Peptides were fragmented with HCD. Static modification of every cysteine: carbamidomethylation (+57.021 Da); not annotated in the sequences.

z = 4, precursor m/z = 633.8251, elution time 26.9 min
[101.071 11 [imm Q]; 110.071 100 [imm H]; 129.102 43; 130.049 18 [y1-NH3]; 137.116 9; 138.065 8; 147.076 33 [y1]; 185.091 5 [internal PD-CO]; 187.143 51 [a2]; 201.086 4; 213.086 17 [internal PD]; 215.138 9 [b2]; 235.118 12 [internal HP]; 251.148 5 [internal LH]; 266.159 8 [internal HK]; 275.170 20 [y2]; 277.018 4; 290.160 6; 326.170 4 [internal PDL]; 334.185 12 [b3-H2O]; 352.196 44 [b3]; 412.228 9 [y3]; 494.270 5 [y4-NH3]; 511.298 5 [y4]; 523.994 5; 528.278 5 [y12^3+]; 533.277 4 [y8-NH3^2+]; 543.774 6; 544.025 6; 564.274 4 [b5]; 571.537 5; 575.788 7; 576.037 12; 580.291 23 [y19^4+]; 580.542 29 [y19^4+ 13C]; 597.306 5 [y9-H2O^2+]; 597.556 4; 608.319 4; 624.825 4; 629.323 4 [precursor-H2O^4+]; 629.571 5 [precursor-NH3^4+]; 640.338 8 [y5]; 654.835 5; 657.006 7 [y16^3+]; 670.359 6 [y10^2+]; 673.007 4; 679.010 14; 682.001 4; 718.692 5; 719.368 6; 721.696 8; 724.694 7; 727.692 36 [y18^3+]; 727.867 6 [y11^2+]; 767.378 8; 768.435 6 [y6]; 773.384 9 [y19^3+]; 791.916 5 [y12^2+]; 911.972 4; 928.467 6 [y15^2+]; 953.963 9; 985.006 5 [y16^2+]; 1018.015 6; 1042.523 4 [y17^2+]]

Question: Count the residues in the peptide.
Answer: Peptide length = 21 residues.

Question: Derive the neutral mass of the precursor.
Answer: Result 2531.271 Da; calc: (m/z − 1.00728) × 4.

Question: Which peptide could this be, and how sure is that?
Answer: TLHPDLGTDKDKEQWKEVHKQ (prob. 99%)